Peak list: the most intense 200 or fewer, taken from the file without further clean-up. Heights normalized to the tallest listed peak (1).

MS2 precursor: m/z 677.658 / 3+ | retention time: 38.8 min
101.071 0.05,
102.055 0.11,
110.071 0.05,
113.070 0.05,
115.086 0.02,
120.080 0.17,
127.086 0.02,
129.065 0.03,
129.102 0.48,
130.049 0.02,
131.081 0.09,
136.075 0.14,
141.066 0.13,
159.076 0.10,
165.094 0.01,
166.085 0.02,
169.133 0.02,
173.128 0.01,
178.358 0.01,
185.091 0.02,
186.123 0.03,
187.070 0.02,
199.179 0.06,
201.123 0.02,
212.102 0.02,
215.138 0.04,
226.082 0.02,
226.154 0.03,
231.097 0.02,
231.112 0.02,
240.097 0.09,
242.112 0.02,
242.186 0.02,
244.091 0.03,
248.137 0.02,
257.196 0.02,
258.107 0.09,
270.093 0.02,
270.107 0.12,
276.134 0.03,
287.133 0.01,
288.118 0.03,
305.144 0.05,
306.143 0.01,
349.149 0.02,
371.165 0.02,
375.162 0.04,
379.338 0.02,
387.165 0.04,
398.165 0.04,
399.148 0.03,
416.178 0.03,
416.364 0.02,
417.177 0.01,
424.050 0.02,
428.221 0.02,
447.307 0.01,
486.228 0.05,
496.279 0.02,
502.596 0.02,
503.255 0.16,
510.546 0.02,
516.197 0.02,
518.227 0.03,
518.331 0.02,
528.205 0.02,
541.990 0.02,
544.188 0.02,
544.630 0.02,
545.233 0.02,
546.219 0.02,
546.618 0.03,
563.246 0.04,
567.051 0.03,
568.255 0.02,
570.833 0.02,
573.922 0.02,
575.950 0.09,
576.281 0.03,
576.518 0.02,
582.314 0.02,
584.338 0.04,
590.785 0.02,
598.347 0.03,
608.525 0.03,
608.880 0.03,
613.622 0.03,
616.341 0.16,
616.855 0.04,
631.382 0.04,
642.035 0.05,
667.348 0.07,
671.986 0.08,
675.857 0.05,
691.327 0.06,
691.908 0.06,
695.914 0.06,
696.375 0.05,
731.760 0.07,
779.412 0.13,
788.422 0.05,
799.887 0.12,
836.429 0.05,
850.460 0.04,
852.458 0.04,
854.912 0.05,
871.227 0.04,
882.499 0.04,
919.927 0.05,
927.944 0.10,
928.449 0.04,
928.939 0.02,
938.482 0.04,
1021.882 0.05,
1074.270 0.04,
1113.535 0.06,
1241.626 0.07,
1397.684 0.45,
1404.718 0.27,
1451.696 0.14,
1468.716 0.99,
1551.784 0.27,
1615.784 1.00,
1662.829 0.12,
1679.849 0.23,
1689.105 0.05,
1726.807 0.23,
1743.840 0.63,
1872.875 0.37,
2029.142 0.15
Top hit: GTEQFASM(+15.99)RDLYIKNGQG
Probability: 0.99
Next best: none found
Elemental formula: C86H135N25O30S; Monoisotopic mass: 2029.9527 Da; Matched intensity: 67%; Cleavages seen: 10 of 17; Order taken from the database: G1-T2, S7-M8, R9-L11, N15-G18
Fragment annotation: y4 at 375.162, y5 at 503.255, y6 at 616.341, y7 at 779.412, y10(2+) at 582.314, y12 at 1397.684, y13 at 1468.716, y14 at 1615.784, y15 at 1743.840, y16 at 1872.875, b2 at 159.076, b3 at 288.118, b4 at 416.178, b5 at 563.246, y2-NH3 at 187.070, y3-NH3 at 244.091, y5-NH3 at 486.228, y13-CH4SO at 1404.718, y13-NH3 at 1451.696, y14-CH4SO at 1551.784, y14-NH3(2+) at 799.887, y15-CH4SO at 1679.849, y15-NH3 at 1726.807, y16-H2O(2+) at 927.944, b2-H2O at 141.066, b3-H2O at 270.107, b4-H2O at 398.165, b4-NH3 at 399.148, b5-H2O at 545.233, b5-NH3 at 546.219, a2 at 131.081, precursor-NH3(3+) at 671.986, int. TE at 231.097, int. EQ-H2O at 240.097, int. IK at 242.186, int. QF-CO at 248.137, int. EQ at 258.107, int. QF at 276.134, int. FAS at 306.143, int. LYIK at 518.331, immonium Q at 101.071, immonium E at 102.055, immonium F at 120.080, immonium Y at 136.075, b4 M+1 at 417.177, y16-H2O(2+) M+1 at 928.449

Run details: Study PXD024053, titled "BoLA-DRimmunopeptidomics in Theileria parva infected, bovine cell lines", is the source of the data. Sample from Bos taurus. Immunopeptidomics of Theileria parva-infected bovine lymphocyte cell lines with defined BoLA genotypes, to identify parasite peptides presented by BoLA-I and BoLA-DR as candidate T-cell antigens. These runs hold BoLA-DR (ILA-21) eluted peptides from individual cell lines, split into pooled odd and even HPLC fractions. Measurement was carried out with no protease digestion.